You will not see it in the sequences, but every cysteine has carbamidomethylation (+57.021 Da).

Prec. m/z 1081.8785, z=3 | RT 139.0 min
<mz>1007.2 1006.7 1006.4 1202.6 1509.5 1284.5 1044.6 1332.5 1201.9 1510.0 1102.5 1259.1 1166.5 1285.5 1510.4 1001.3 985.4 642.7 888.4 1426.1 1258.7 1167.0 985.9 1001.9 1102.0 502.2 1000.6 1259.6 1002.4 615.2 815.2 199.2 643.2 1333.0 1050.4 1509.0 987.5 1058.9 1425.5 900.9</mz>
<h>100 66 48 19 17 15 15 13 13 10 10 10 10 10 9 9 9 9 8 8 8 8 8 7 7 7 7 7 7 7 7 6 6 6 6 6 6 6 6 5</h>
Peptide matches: {"ILPAWM(+15.99)LAESLSDQSLSTPAEGGDKDVIQR": "90%"}
Calculated monoisotopic mass: 3242.6129 Da | Precursor error: +0.2 ppm | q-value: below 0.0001 | Protein's organism: Mus musculus | Precursor neutral mass: 3242.614 Da
Annotation: 1006.7: y28(3+), 1202.6: y23(2+), 1509.5: y28(2+), 1284.5: y12, 1044.6: y29(3+), 1332.5: y25(2+), 1102.5: y21(2+), 1166.5: y22(2+), 1285.5: y12 M+1, 642.7: y12(2+), 1258.7: y24(2+), 1001.9: y19(2+), 199.2: a2, 987.5: y9, 1058.9: y20(2+), 1425.5: y26(2+), 900.9: y17(2+)

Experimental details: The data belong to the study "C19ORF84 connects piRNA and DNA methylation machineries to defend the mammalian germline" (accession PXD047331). Sample: Mus musculus. The sample was digested using trypsin. Fragment spectra were generated by HCD and measured on Orbitrap Fusion Lumos. Low-resolution MS/MS; allow 0.5 m/z on fragment masses.